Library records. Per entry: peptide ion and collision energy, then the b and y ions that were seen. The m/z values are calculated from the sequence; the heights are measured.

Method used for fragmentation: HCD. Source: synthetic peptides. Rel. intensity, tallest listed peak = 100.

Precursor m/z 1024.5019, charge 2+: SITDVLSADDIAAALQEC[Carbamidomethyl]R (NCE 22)
- 175.12[7] <y1>
- 201.12[5] <b2>
- 302.17[1] <b3>
- 335.15[15] <y2>
- 417.20[15] <b4>
- 464.19[31] <y3>
- 516.27[43] <b5>
- 592.25[61] <y4>
- 629.35[36] <b6>
- 705.33[58] <y5>
- 716.38[16] <b7>
- 766.87[6] <y14++>
- 776.37[68] <y6>
- 787.42[12] <b8>
- 816.41[3] <y15++>
- 847.41[74] <y7>
- 873.92[3] <y16++>
- 902.45[11] <b9>
- 918.45[89] <y8>
- 924.44[16] <y17++>
- 1017.47[22] <b10>
- 1031.53[16] <y9>
- 1130.56[26] <b11>
- 1146.56[22] <y10>
- 1201.59[21] <b12>
- 1261.58[63] <y11>
- 1272.63[21] <b13>
- 1332.62[46] <y12>
- 1343.67[19] <b14>
- 1419.65[100] <y13>
- 1456.75[13] <b15>
- 1532.74[54] <y14>
- 1584.81[8] <b16>
- 1631.81[4] <y15>
- 1713.85[4] <b17>
- 1746.83[2] <y16>

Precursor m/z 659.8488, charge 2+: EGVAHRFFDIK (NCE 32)
- 147.11[43] <y1>
- 187.07[12] <b2>
- 260.20[73] <y2>
- 286.14[8] <b3>
- 375.22[5] <y3>
- 472.74[3] <b8++>
- 481.76[3] <y7++>
- 494.24[3] <b5>
- 517.28[6] <y8++>
- 522.29[3] <y4>
- 530.25[47] <b9++>
- 566.82[2] <y9++>
- 586.80[8] <b10++>
- 595.33[9] <y10++>
- 650.34[6] <b6>
- 669.36[3] <y5>
- 797.41[3] <b7>
- 825.46[7] <y6>
- 944.47[7] <b8>
- 962.52[13] <y7>
- 1033.56[12] <y8>
- 1059.50[100] <b9>
- 1172.58[10] <b10>

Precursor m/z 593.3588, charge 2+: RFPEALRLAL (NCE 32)
- 132.10[21] <y1>
- 203.14[26] <y2>
- 301.16[4] <b5++>
- 304.18[29] <b2>
- 357.70[9] <b6++>
- 435.75[55] <b7++>
- 441.77[14] <y8++>
- 472.32[4] <y4>
- 492.29[12] <b8++>
- 515.31[4] <y9++>
- 527.81[20] <b9++>
- 530.27[30] <b4>
- 601.31[33] <b5>
- 656.45[39] <y6>
- 714.39[19] <b6>
- 785.49[8] <y7>
- 882.54[100] <y8>
- 1029.61[57] <y9>

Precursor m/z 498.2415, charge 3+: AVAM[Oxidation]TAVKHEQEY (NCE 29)
- 171.11[23] <b2>
- 182.08[9] <y1>
- 242.15[2] <b3>
- 311.12[1] <y2>
- 439.18[2] <y3>
- 490.23[2] <b5>
- 502.25[1] <y8++>
- 552.77[7] <y9++>
- 591.80[2] <b11++>
- 626.29[10] <y10++>
- 656.32[4] <b12++>
- 661.81[100] <y11++>
- 705.28[3] <y5>
- 711.34[10] <y12++>
- 833.38[4] <y6>
- 932.45[4] <y7>
- 1003.48[2] <y8>
- 1104.53[6] <y9>

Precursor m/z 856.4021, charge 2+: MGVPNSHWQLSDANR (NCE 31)
- 175.12[17] <y1>
- 189.07[14] <b2>
- 288.14[3] <b3>
- 360.20[20] <y3>
- 475.23[5] <y4>
- 562.26[14] <y5>
- 563.77[6] <y9++>
- 607.29[7] <y10++>
- 664.31[6] <y11++>
- 675.34[10] <y6>
- 712.84[100] <y12++>
- 723.32[5] <b7>
- 790.88[5] <y14++>
- 803.40[18] <y7>
- 989.48[30] <y8>
- 1037.46[4] <b9>
- 1126.54[15] <y9>
- 1213.57[9] <y10>
- 1327.61[7] <y11>
- 1424.67[23] <y12>

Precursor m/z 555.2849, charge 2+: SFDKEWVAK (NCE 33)
- 147.11[86] <y1>
- 218.15[75] <y2>
- 235.11[28] <b2>
- 317.22[22] <y3>
- 350.13[10] <b3>
- 380.72[6] <y6++>
- 438.23[16] <y7++>
- 478.23[11] <b4>
- 503.30[26] <y4>
- 511.77[20] <y8++>
- 607.27[23] <b5>
- 632.34[34] <y5>
- 760.44[31] <y6>
- 793.35[31] <b6>
- 875.46[100] <y7>
- 892.42[16] <b7>
- 963.46[11] <b8>

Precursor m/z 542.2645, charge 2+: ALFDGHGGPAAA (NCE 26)
- 161.09[32] <y2>
- 185.13[40] <b2>
- 329.18[4] <y4>
- 332.20[6] <b3>
- 378.18[2] <b8++>
- 426.70[6] <b9++>
- 443.22[2] <y6>
- 447.22[2] <b4>
- 450.20[20] <y10++>
- 462.22[22] <b10++>
- 497.74[13] <b11++>
- 506.75[5] <y11++>
- 580.28[2] <y7>
- 637.31[10] <y8>
- 641.30[3] <b6>
- 698.33[2] <b7>
- 752.33[29] <y9>
- 755.35[13] <b8>
- 852.40[5] <b9>
- 899.40[100] <y10>
- 923.44[63] <b10>
- 994.47[12] <b11>
- 1012.48[2] <y11>

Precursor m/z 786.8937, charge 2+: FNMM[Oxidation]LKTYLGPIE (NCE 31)
- 148.06[25] <y1>
- 261.14[17] <y2>
- 262.12[49] <b2>
- 358.20[100] <y3>
- 393.16[16] <b3>
- 415.22[45] <y4>
- 523.25[3] <b8++>
- 528.30[9] <y5>
- 540.19[16] <b4>
- 653.28[15] <b5>
- 656.83[9] <b11++>
- 713.36[3] <y12++>
- 882.42[9] <b7>
- 920.51[22] <y8>
- 1033.59[11] <y9>
- 1045.48[13] <b8>
- 1158.57[15] <b9>
- 1180.63[9] <y10>
- 1215.59[34] <b10>
- 1311.67[10] <y11>
- 1312.64[4] <b11>

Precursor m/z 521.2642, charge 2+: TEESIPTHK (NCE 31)
- 147.11[4] <y1>
- 231.10[75] <b2>
- 284.17[15] <y2>
- 360.14[12] <b3>
- 385.22[6] <y3>
- 406.22[4] <y7++>
- 447.17[10] <b4>
- 470.74[4] <y8++>
- 482.27[100] <y4>
- 560.26[1] <b5>
- 595.36[11] <y5>
- 682.39[38] <y6>
- 811.43[81] <y7>
- 940.47[5] <y8>

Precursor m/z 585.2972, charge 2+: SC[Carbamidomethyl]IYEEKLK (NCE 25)
- 147.11[12] <y1>
- 248.07[100] <b2>
- 260.20[7] <y2>
- 361.15[26] <b3>
- 388.29[8] <y3>
- 461.77[7] <y7++>
- 517.33[11] <y4>
- 524.22[4] <b4>
- 541.78[21] <y8++>
- 646.38[19] <y5>
- 653.26[3] <b5>
- 782.30[3] <b6>
- 809.44[64] <y6>
- 910.40[2] <b7>
- 922.52[51] <y7>
- 1023.48[7] <b8>

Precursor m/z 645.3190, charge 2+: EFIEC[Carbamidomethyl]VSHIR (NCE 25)
- 175.12[17] <y1>
- 277.12[64] <b2>
- 288.20[15] <y2>
- 386.20[9] <y6++>
- 390.20[18] <b3>
- 425.26[17] <y3>
- 450.72[20] <y7++>
- 507.26[71] <y8++>
- 512.29[52] <y4>
- 519.24[12] <b4>
- 580.80[24] <y9++>
- 611.36[30] <y5>
- 679.28[5] <b5>
- 771.39[63] <y6>
- 778.34[5] <b6>
- 865.38[3] <b7>
- 900.44[100] <y7>
- 1002.43[6] <b8>
- 1013.52[43] <y8>
- 1115.52[7] <b9>

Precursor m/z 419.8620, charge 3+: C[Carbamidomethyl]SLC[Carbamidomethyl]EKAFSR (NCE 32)
- 175.12[53] <y1>
- 205.11[1] <y3++>
- 240.63[3] <y4++>
- 248.07[13] <b2>
- 262.15[24] <y2>
- 304.68[6] <y5++>
- 361.15[12] <b3>
- 369.20[4] <y6++>
- 409.22[55] <y3>
- 449.22[95] <y7++>
- 480.26[100] <y4>
- 505.76[31] <y8++>
- 521.18[1] <b4>
- 549.27[25] <y9++>
- 608.35[46] <y5>
- 737.39[37] <y6>
- 897.42[26] <y7>